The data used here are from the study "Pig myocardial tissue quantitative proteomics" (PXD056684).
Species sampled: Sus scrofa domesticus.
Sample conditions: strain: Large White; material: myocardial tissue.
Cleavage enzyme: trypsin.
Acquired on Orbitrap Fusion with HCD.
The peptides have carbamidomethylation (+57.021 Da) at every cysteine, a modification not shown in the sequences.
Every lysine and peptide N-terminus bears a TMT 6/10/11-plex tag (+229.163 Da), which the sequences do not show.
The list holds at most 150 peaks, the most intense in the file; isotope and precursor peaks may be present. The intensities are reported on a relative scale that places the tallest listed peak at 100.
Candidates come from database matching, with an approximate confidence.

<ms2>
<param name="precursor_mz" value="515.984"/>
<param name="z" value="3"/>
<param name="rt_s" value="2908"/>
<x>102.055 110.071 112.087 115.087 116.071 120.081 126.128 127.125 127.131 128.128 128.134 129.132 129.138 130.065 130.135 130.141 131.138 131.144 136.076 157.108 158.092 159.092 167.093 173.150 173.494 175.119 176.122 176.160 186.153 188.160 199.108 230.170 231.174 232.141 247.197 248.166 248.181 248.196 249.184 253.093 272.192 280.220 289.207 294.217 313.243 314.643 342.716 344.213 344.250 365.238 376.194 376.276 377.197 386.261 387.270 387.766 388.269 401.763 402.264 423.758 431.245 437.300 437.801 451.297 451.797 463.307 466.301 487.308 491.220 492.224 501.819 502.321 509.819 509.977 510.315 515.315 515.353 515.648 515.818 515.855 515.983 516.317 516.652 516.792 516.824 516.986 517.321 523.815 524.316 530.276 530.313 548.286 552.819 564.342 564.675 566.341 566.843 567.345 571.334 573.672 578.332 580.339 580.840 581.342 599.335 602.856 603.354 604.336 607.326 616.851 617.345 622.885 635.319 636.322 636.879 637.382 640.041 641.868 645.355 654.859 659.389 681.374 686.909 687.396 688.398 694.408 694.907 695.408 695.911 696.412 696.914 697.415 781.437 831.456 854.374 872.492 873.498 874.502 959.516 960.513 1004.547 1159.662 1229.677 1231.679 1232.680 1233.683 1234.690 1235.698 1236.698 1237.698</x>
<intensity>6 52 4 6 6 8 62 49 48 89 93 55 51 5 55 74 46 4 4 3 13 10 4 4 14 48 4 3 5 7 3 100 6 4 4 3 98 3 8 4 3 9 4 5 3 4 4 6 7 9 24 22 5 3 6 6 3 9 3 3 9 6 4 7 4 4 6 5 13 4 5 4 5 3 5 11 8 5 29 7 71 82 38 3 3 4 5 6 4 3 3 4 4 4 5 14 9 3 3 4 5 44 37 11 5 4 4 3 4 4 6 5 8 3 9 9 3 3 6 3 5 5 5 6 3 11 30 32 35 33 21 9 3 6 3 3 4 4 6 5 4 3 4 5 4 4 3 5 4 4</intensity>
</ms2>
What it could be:
- KQSVEEIVR: 0.99
Molecular formula: C62[13C]8H122N16[15N]2O20
Calculated monoisotopic mass: 1544.9292 Da
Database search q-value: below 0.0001
Labelled peaks: 102.055 -> imm(E), 112.087 -> imm(R-NH3), 126.128 -> tag reporter, 127.125 -> tag reporter, 127.131 -> tag reporter, 128.128 -> tag reporter, 128.134 -> tag reporter, 129.132 -> tag reporter, 129.138 -> tag reporter, 130.135 -> tag reporter, 130.141 -> tag reporter, 131.138 -> tag reporter, 131.144 -> tag reporter, 157.108 -> y1-H2O+, 158.092 -> y1-NH3+, 175.119 -> y1+, 176.122 -> y1+ isotope, 230.170 -> whole tag, 231.174 -> whole tag isotope, 294.217 -> b1++, 387.270 -> y3+, 401.763 -> b3++, 402.264 -> b3++ isotope, 451.297 -> b4++, 451.797 -> b4++ isotope, 509.977 -> precursor-H2O+++, 510.315 -> precursor-H2O+++ isotope, 515.983 -> precursor+++, 516.317 -> precursor+++ isotope, 516.652 -> precursor+++ 2nd isotope, 516.986 -> precursor+++ 3rd isotope, 571.334 -> b6-H2O++, 580.339 -> b6++, 580.840 -> b6++ isotope, 581.342 -> b6++ 2nd isotope, 636.879 -> b7++, 637.382 -> b7++ isotope, 645.355 -> y5+, 831.456 -> y7+, 959.516 -> y8+, 960.513 -> y8+ isotope, 1159.662 -> b6+